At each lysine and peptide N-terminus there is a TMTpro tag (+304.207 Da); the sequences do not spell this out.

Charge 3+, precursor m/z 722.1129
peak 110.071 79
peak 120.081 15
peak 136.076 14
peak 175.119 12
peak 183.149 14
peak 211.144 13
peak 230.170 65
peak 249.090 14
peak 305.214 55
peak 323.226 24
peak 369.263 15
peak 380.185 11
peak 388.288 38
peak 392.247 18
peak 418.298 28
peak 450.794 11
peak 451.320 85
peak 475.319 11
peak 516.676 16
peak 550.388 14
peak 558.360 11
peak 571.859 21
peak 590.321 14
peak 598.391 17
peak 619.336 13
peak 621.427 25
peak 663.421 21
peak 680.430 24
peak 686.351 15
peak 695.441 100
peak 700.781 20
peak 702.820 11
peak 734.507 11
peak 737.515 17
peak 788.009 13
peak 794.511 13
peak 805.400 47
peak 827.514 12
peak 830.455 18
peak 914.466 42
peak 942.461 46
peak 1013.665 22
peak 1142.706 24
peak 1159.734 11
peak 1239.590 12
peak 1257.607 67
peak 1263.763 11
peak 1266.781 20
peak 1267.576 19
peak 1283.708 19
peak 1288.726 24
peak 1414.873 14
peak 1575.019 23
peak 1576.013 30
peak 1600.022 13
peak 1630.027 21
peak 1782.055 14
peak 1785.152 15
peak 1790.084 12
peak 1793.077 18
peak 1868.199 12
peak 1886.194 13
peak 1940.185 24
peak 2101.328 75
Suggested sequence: KYLEKPITM[Oxidation]L (0.99)
Mods: oxidation on M9 | Elemental formula: C82[13C]21H173N15[15N]6O25S | Precursor error: +0.5 ppm | Backbone bonds with an ion: 7 of 9 | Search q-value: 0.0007 | Protein: Dihydrolipoyllysine-residue acetyltransferase component of pyruvate dehydrogenase complex, mitochondrial (Dlat, Q8BMF4) | Position in protein: 632-641 | Taxon: Mus musculus | Neutral mass: 2163.317 Da
Annotation: 136.08 [immonium Y], 305.21 [cleaved tag], 369.26 [b1^2], 380.19 [y3], 450.79 [b2^2], 571.86 [b4^2], 590.32 [y5], 700.78 [p-CH4SO^3], 737.52 [b1], 788.01 [b5^2], 1013.67 [b3], 1142.71 [b4], 1575.02 [b5], 1576.01 [b5 M+1], 1785.15 [b7], 1868.20 [b8-H2O], 1886.19 [b8]

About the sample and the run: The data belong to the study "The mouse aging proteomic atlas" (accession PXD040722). The biological material was derived from Mus musculus. Recorded for this sample: strain: C57BL/6J; genotype: wild type; mixed in run: ages 6, 15, 24 and 30 months. Proteins were cut into peptides with trypsin. Spectrometer: Orbitrap Fusion Lumos.